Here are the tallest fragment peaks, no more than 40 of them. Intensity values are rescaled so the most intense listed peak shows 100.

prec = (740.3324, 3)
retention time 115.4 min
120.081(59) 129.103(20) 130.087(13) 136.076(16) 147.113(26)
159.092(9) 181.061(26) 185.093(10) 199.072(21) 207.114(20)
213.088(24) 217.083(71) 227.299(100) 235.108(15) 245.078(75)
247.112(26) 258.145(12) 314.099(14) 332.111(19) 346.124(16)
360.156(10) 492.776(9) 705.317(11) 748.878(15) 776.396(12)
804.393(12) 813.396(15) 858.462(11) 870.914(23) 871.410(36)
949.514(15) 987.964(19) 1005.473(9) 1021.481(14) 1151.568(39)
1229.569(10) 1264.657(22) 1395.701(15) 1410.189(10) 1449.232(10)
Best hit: DESFDETMISDLRQEFEK - 0.99
Modified residues: none
Theoretical neutral mass: 2217.9736 Da
Precursor error: +0.8 ppm
Explained intensity: 63%
Stretches of unproven order: D1-E2, S10-D11, L12-E17
Peak identities: 120.08 imm(F); 129.10 y1-H2O+; 130.09 y1-NH3+; 147.11 y1+; 207.11 int SF-CO; 217.08 a2+; 235.11 int SF; 245.08 b2+; 258.15 y2-H2O+; 314.10 b3-H2O+; 332.11 b3+; 346.12 int DET; 748.88 y12++; 804.39 y13-H2O++; 813.40 y13++; 870.91 y14++; 871.41 y14++ M+1; 949.51 y7+; 987.96 y16++; 1151.57 y9+; 1264.66 y10+; 1395.70 y11+

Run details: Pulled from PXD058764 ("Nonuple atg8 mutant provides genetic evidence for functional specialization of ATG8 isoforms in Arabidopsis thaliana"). Sample: Arabidopsis thaliana. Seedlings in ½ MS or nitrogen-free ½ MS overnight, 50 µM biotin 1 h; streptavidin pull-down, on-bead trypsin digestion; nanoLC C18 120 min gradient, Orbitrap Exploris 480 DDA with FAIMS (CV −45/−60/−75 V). Recorded for this sample: strain: Col-0; material: seedlings, 7-day-old; extract: streptavidin pull-down of biotinylated proteins, on-bead trypsin digest. Proteins were digested with trypsin. How were the spectra acquired? On Orbitrap Exploris 480, using HCD.